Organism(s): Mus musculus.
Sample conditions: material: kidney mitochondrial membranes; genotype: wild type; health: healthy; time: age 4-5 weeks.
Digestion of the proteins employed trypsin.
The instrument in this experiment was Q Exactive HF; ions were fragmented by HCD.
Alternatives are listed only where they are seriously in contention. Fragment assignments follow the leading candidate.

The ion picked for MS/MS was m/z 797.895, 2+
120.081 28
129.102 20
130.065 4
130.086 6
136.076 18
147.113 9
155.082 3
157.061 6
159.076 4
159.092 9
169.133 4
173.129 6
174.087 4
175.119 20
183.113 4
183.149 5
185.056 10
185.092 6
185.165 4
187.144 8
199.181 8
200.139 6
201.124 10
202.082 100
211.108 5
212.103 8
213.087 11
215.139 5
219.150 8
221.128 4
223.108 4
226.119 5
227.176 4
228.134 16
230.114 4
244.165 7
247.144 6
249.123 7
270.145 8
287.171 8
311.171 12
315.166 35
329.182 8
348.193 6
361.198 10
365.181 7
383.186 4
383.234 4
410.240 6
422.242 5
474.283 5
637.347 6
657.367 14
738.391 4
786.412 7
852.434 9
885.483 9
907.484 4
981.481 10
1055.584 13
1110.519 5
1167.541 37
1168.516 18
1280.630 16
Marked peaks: 136.076 imm(Y); 159.092 imm(W); 174.087 a2; 175.119 y1; 185.056 b2-17; 199.181 int IL-28; 200.139 int NI-28; 202.082 b2; 227.176 int IL; 228.134 int NI; 287.171 a3; 315.166 b3; 361.198 y2; 410.240 b4-18; 474.283 y3; 637.347 y4; 738.391 y5; 852.434 y6; 981.481 y7; 1110.519 y8; 1167.541 y9; 1280.630 y10
Sequences that fit:
1. SNILGEENTYLWR [almost certain, 99%]
Mods: none
Formula: C71H107N19O23
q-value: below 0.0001
Precursor neutral mass: 1593.775 Da
Residues the ladder does not order: S1-N2